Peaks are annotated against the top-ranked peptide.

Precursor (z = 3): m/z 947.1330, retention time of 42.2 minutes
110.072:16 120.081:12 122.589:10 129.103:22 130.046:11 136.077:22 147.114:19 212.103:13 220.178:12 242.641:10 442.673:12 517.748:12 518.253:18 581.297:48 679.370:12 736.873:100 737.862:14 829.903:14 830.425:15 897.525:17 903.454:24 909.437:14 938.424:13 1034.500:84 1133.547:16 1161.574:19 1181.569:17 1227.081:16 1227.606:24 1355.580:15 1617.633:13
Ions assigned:
ion	m/z
y1	147.114
y9	1034.500
y9++	517.748
y10	1181.569
y19++	1133.547
b10	1161.574
b10++	581.297
b12++	679.370
b13++	736.873
b14++	829.903
b15++	903.454
y1-H2O	129.103
internal NP	212.103
imm H	110.072
imm F	120.081
imm Y	136.077
Suggested sequence: SPYLLQHAHNPVDWFPWGEEAFAK - 90%
Modifications: none | Elemental formula: C136H183N33O35 | Precursor mass error: +7.6 ppm | Intensity explained: 68% | Cleavages seen: 7 of 23 | Protein: Thioredoxin domain-containing protein (C3Y92_11335, A0A4P6HKX5) | Protein positions: 14-37

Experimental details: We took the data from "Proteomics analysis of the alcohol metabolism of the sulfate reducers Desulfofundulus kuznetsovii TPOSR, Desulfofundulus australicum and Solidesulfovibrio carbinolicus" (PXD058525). Sample details: material: cells; genotype: wild type; treatment: electron donor: methanol; dose: 20 mM; medium: sulfate basal medium with cobalt and vitamin B12; time: mid-exponential phase. enzyme=trypsin. The measurements used Orbitrap Exploris 480 as the mass spectrometer and HCD for fragmentation.